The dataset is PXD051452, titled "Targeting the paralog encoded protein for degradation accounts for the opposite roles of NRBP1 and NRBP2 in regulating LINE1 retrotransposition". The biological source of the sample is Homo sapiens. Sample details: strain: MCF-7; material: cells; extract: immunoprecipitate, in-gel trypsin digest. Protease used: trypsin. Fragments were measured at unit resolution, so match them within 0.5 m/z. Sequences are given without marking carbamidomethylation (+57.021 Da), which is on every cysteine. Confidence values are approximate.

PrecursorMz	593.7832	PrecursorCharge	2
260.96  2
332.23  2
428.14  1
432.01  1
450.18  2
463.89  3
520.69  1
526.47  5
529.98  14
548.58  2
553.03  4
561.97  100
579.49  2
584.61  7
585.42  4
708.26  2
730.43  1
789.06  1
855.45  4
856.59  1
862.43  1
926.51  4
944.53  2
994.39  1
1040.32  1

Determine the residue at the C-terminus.
Lysine, symbol K.

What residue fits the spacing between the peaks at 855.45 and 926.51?
Gap of 71.06 observed, consistent with residue mass 71.04 for alanine (A).

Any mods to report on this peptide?
Yes, it bears oxidation on M1 and oxidation on M7.

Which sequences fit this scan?
M(+15.99)LAFEEM(+15.99)RK
Estimated confidence: 0.99
Other contenders: n/a

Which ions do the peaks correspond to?
450.18 = y3, 463.89 = y7(2+), 579.49 = y4, 708.26 = y5, 855.45 = y6, 856.59 = y6 13C, 926.51 = y7

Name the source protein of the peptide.
Centriolar coiled-coil protein of 110 kDa (CCP110, O43303), residues 649 to 657.